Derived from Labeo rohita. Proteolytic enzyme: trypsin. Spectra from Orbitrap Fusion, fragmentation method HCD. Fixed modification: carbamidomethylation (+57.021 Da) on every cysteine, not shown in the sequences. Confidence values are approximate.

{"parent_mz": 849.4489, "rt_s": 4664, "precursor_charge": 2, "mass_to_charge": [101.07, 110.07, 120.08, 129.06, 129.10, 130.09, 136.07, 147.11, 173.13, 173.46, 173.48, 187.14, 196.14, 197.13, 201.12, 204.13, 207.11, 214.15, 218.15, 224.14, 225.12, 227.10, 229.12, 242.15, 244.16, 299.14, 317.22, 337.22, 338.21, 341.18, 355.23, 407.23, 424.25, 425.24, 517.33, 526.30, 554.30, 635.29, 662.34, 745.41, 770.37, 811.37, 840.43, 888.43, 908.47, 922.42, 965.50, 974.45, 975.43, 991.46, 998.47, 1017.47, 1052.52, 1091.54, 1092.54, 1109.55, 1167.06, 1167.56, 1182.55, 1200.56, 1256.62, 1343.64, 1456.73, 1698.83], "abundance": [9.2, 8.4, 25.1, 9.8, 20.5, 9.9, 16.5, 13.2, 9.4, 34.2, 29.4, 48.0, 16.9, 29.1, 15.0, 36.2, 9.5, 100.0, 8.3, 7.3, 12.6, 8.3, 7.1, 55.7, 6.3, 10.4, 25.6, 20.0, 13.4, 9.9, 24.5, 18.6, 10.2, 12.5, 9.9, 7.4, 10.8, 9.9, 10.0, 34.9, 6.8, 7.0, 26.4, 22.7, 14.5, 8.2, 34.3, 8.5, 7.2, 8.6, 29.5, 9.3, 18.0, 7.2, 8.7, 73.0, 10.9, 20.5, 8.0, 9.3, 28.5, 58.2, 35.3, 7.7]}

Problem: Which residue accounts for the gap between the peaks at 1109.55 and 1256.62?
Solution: The step is 147.07; phenylalanine (F) has residue mass 147.07 and matches it.

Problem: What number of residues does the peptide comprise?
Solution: Its length is 17 residues.

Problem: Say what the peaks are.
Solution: 214.15: a2, 1109.55: y12, 1343.64: y14, 242.15: b2, 204.13: y2, 1456.73: y15, 745.41: y8, 965.50: y10, 1256.62: y13, 840.43: precursor-H2O 2+, 317.22: y3, 120.08: immonium F, 355.23: b3, 129.10: y1-H2O, 337.22: b3-H2O, 1052.52: y11, 136.07: immonium Y, 201.12: int. LS, 908.47: y9, 338.21: b3-NH3, 147.11: y1, 225.12: b2-NH3, 425.24: b4-NH3, 424.25: b4-H2O, 517.33: y5, 130.09: y1-NH3, 173.13: int. LS-CO, 101.07: a1, 1092.54: y12-H2O isotope, 224.14: b2-H2O, 1091.54: y12-H2O

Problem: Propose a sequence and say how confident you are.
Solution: QILSFGSGYGGNSLLGK (99%)